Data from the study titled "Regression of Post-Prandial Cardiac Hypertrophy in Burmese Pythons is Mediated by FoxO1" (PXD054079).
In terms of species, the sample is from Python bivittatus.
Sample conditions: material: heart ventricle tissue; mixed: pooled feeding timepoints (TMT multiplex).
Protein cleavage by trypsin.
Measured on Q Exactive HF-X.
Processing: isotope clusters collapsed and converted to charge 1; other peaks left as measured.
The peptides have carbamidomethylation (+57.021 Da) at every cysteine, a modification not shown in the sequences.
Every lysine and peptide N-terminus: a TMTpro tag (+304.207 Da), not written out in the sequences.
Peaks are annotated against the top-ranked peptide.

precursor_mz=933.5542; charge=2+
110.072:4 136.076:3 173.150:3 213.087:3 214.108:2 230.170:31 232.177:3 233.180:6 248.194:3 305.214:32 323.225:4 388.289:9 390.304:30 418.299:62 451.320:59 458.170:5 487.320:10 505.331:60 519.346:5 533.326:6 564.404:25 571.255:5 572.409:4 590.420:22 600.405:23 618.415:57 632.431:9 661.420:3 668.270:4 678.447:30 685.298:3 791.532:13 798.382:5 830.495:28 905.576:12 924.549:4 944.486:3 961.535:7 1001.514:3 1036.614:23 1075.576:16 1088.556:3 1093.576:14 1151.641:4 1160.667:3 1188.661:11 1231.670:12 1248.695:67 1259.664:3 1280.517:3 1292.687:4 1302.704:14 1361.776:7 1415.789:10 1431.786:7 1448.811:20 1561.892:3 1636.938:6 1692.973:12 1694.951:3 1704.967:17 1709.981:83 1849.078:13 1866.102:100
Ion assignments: internal PD at 213.087, intact tag at 305.214, a1 at 390.304, b1 at 418.299, y1 at 451.320, internal PDMN at 458.170, b2-H2O at 487.320, b2 at 505.331, y2 at 564.404, internal PDMNL at 571.255, a3 at 590.420, b3-H2O at 600.405, b3 at 618.415, y3-NH3 at 661.420, y3 at 678.447, internal PDMNLN at 685.298, y4 at 791.532, b5 at 830.495, y5 at 905.576, precursor-H2O^2 at 924.549, b6 at 961.535, y6 at 1036.614, b7 at 1075.576, y7 at 1151.641, a8 at 1160.667, b8 at 1188.661, y8-NH3 at 1231.670, y8 at 1248.695, b9 at 1302.704, y9 at 1361.776, b10 at 1415.789, y10-NH3 at 1431.786, y10 at 1448.811, precursor at 1866.102
Top hit: ISLPDMNLNLK, probability 99%
Modifications: only the fixed ones
Molecular formula: C71[13C]14H146N16[15N]4O23S
Monoisotopic mass: 1865.0942 Da
Backbone bonds with an ion: 10 of 10
Protein match: LOW QUALITY PROTEIN: neuroblast differentiation-associated protein AHNAK-like (LOC103063636, A0A9F5N5L0)
Residues: 2850-2860